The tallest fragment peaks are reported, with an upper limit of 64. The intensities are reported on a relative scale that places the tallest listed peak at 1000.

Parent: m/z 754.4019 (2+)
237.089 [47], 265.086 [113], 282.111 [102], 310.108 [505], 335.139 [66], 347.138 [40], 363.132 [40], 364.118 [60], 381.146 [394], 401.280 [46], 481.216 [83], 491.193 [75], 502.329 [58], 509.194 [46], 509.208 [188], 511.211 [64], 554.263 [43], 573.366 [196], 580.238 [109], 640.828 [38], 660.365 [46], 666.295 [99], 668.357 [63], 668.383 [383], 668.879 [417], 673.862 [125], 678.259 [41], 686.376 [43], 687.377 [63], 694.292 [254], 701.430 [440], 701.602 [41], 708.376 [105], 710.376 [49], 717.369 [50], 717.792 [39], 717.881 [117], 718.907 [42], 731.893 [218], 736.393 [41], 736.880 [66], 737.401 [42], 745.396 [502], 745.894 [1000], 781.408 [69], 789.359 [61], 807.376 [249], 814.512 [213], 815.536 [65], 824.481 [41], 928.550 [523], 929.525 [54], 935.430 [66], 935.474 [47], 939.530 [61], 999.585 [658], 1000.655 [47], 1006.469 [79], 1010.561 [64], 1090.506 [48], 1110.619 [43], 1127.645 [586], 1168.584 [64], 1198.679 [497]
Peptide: [Carbamidomethyl]-DHAQANIQATLIR - 75%; alternatively D[Carbamidomethyl]HAQANIQATLIR - 10%
The peaks do not settle the modification site.
From protein: Cilia- and flagella-associated protein 91 (Cfap91, Q8BRC6)
Protein positions: 51-63
Marked peaks, taking the likeliest candidate:
| m/z | ion |
|---|---|
| 745.894 | prec-NH3++ |
| 999.585 | y9 |
| 1127.645 | y10 |
| 928.550 | y8 |
| 310.108 | b2 |
| 745.396 | prec-H2O++ |
| 1198.679 | y11 |
| 701.430 | y6 |
| 668.879 | y12++ 13C |
| 381.146 | b3 |
| 668.383 | y12++ |
| 694.292 | b6 |
| 807.376 | b7 |
| 814.512 | y7 |
| 573.366 | y5 |
| 509.208 | b4 |
| 580.238 | b5 |
| 666.295 | a6 |
| 481.216 | a4 |
| 1006.469 | b9 |
| 491.193 | b4-H2O |
| 935.430 | b8 |
| 789.359 | b7-H2O |
| 502.329 | y4 |
| 1090.506 | b10-NH3 |
| 401.280 | y3 |
| 554.263 | b10++ |
| 1110.619 | y10-NH3 |

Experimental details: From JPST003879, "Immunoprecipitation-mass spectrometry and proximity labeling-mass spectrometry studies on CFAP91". Organism of origin: Mus musculus. Protease: trypsin.